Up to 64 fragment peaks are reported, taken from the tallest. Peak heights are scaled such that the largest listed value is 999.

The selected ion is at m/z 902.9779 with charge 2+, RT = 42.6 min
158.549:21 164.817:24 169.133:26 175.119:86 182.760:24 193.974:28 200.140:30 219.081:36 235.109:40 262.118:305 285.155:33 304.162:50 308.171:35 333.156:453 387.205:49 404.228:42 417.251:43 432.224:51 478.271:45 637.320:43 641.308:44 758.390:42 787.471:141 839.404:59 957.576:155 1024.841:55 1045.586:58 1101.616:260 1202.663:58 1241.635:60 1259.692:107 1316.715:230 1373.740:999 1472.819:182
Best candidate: FNAVGGGTGSGLGSLLLER
P(correct): 99%
Could also be: none in contention
PTMs: none
Precursor mass error: -3.7 ppm
Bonds covered: 12 of 18
Residues the ladder does not order: F1-N2, G9-S10, G11-L12, G13-L16
Ion assignments:
158.549 21 unknown
164.817 24 unknown
169.133 26 unknown
175.119 86 y1
182.760 24 unknown
193.974 28 unknown
200.140 30 unknown
219.081 36 unknown
235.109 40 unknown
262.118 305 b2
285.155 33 int NAV
304.162 50 y2
308.171 35 unknown
333.156 453 b3
387.205 49 unknown
404.228 42 a4
417.251 43 y3
432.224 51 b4
478.271 45 unknown
637.320 43 unknown
641.308 44 unknown
758.390 42 unknown
787.471 141 y7
839.404 59 unknown
957.576 155 y9
1024.841 55 unknown
1045.586 58 unknown
1101.616 260 y11
1202.663 58 y12
1241.635 60 unknown
1259.692 107 y13
1316.715 230 y14
1373.740 999 y15
1472.819 182 y16

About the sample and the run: Taxon: Arabidopsis thaliana. Peptides were produced with trypsin as the protease.